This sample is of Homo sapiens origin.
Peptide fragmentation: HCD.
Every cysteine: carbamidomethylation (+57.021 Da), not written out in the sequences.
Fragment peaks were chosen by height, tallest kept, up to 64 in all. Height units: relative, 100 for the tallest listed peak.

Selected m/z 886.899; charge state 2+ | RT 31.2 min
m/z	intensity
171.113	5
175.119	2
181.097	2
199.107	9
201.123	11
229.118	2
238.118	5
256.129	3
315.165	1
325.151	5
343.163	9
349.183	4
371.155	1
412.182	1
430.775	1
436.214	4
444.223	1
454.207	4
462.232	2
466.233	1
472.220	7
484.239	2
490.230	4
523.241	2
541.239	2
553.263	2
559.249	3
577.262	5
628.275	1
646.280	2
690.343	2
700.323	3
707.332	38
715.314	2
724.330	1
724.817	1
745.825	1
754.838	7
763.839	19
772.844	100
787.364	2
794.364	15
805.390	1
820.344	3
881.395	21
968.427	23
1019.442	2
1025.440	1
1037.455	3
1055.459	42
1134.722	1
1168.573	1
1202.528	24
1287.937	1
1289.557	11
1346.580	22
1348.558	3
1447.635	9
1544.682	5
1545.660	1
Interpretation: N[Deamidated]LPTGSFSSSSPSSSSSR
Estimated confidence: 0.99
Mods: deamidation on N1 | Formula: C71H113N21O32 | Calculated mass: 1771.7861 Da | Explained intensity: 88% | From protein: Zeta-sarcoglycan (SGCZ, Q96LD1) | Location: 247-264 | Species: Homo sapiens | Order taken from the database: N1-L2, P12-S13
Assignments: [(171.113, "int PT-CO"), (175.119, "y1"), (181.097, "int PT-H2O"), (199.107, "int PT"), (201.123, "a2"), (229.118, "b2"), (238.118, "int PTG-H2O"), (256.129, "int PTG"), (343.163, "int PTGS"), (349.183, "y3"), (436.214, "y4"), (466.233, "b5-H2O"), (484.239, "b5"), (490.230, "int PTGSF"), (523.241, "y5"), (553.263, "b6-H2O"), (577.262, "int PTGSFS"), (700.323, "b7-H2O"), (707.332, "y7"), (715.314, "y15-H2O++"), (763.839, "y16-H2O++"), (772.844, "y16++"), (787.364, "b8-H2O"), (794.364, "y8"), (881.395, "y9"), (968.427, "y10"), (1037.455, "y11-H2O"), (1055.459, "y11"), (1202.528, "y12"), (1289.557, "y13"), (1346.580, "y14"), (1447.635, "y15"), (1544.682, "y16")]